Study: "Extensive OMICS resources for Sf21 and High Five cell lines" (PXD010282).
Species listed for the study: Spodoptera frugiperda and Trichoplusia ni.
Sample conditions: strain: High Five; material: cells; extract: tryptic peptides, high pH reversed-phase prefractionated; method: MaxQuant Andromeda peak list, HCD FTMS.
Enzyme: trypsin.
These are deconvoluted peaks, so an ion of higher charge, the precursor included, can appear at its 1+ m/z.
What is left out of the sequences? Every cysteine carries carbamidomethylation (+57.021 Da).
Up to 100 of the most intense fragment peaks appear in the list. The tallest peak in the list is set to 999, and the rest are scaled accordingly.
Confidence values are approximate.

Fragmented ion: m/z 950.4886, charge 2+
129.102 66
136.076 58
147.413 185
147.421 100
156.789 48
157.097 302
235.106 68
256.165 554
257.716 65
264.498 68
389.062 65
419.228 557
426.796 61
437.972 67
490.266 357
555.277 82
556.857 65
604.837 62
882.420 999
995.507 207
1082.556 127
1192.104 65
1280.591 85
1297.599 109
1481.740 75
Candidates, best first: {"[+43.0058]-IVYALNTSLPTESFSSK": 0.90}
Modified residues: carbamylation on the N-terminus
Matched intensity: 76%
Cleavages seen: 7 of 16
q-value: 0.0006
Protein match: Protein MIX23 (LOC113500741, A0A7E5W9W2)
Location: 23-39
Stretches of unproven order: L5-S8, P10-E12, S13-K17
What each peak is: 129.102 = a1, 136.076 = imm Y, 157.097 = b1, 235.106 = internal YA, 256.165 = b2, 419.228 = b3, 490.266 = b4, 555.277 = y5, 882.420 = y8, 995.507 = y9, 1280.591 = y12-NH3, 1481.740 = y14